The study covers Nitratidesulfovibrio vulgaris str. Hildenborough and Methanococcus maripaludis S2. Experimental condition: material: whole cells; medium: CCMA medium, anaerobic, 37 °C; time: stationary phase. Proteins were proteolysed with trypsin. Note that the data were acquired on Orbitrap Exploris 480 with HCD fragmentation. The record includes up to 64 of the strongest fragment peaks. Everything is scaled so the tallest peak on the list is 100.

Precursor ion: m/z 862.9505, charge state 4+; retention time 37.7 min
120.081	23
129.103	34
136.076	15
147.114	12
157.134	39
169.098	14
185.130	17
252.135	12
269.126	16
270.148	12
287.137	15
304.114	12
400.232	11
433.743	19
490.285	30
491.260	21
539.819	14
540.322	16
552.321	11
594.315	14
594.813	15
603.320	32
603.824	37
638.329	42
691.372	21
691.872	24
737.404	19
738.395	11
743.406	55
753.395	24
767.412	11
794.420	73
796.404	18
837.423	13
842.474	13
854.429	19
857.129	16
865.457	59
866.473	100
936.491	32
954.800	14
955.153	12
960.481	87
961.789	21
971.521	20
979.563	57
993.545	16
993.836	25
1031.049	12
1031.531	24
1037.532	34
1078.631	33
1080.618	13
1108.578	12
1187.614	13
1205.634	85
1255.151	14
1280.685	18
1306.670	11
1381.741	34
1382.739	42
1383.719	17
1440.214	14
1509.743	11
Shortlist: {"AIGTQVPSGEPDHVLIADDSASIRNMIGNTLEK": 0.90}
PTMs: none
Calculated monoisotopic mass: 3447.7304 Da
From protein: Chemotaxis protein CheV (cheV-3, Q72DD7)
Location: 174-206
Residues whose order the peaks leave open: A1-I2, G3-V6, P7-E10, D12-V14, L15-D19, S20-N29, T30-E32
Matched peaks: 147.114 [y1], 490.285 [y4], 767.412 [y14(2+)], 1031.049 [y19(2+)], 1255.151 [y23(2+)], 1440.214 [y27(2+)], 960.481 [y27(3+)], 185.130 [b2], 1037.532 [b11], 129.103 [y1-18], 552.321 [b6-18], 794.420 [b9-17], 157.134 [a2]
Likely interfering peptide: EARPDLALIVSDTPATAAGVFTTNR, charge 3, m/z 862.79; its peaks: 491.260 [y4], 638.329 [y5], 753.395 [b7], 865.457 [y8], 866.473 [b8], 936.491 [y9], 979.563 [b9], 1078.631 [b10], 1108.578 [y11], 1205.634 [y12], 1280.685 [b12], 1381.741 [b13]